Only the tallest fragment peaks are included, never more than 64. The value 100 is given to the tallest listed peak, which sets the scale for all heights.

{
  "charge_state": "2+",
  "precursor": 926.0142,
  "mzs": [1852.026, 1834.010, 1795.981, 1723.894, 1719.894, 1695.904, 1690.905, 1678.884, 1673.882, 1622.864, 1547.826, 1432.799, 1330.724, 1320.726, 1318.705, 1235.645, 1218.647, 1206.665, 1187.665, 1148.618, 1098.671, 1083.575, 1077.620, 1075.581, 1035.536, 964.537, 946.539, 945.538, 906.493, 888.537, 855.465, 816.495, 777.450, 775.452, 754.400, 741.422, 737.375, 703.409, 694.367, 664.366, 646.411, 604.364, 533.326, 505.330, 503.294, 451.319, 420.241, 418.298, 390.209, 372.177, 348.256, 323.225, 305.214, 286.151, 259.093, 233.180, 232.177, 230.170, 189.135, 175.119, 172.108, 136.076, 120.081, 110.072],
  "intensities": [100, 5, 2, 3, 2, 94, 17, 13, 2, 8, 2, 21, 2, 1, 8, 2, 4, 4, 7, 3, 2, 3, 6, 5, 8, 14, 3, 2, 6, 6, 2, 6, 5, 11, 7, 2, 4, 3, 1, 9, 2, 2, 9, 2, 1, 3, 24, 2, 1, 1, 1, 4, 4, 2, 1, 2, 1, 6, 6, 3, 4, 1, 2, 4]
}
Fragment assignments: 172.108 (y1-NH3), 189.135 (y1), 286.151 (y2-NH3), 305.214 (cleaved tag), 372.177 (internal-LEE), 390.209 (y3), 420.241 (b1), 503.294 (y4), 505.330 (a2), 533.326 (b2), 664.366 (b3), 703.409 (y6), 777.450 (b4), 816.495 (y7), 906.493 (b5), 945.538 (y8), 1035.536 (b6), 1148.618 (b7), 1187.665 (y10), 1235.645 (b8), 1318.705 (y11), 1330.724 (b9-H2O)
Call: [TMTpro]-DIMLEELSLLSNR[Methyl]
Probability: 90%
Chemical formula: C74[13C]7H140N18[15N]2O26S; Calculated mass: 1850.0144 Da; Measured neutral mass: 1850.014 Da; Stretches of unproven order: S11-N12

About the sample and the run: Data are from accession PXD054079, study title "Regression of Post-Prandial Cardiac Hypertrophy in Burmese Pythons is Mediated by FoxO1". The sample was prepared from Python bivittatus. Sample conditions: material: heart ventricle tissue; mixed: pooled feeding timepoints (TMT multiplex). Proteolysis was carried out with trypsin. Which instrument? Q Exactive HF-X. These are deconvoluted peaks, so an ion of higher charge, the precursor included, can appear at its 1+ m/z.